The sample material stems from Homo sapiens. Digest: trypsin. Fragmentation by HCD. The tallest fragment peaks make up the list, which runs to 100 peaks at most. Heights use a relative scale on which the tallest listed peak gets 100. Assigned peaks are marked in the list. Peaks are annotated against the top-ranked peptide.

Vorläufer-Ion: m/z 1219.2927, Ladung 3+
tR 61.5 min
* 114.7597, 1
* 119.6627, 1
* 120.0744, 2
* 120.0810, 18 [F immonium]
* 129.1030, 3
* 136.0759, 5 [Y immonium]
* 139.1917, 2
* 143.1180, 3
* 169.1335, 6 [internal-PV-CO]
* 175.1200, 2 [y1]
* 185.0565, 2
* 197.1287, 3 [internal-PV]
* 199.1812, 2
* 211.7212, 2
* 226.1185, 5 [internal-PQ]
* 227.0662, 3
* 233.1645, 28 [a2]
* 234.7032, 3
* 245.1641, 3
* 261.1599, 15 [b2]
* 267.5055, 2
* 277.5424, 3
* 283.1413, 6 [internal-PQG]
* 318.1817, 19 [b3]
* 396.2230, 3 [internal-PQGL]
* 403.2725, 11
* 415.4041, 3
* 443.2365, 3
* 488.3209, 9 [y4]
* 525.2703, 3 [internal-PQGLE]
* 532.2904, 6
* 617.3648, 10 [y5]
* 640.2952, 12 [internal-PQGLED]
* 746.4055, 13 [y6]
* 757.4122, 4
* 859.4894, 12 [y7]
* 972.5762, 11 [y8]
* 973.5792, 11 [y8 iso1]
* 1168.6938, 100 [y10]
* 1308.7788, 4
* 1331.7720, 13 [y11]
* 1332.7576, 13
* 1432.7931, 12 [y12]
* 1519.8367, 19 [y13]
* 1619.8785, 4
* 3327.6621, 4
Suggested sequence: FIGIGGDYDGAGKFPQGLEDVSTYPVLIEELLSR (prob. 90%)
Formula: C167H255N39O53
Error: +2.9 ppm
Species: Homo sapiens
Measured neutral mass: 3654.856 Da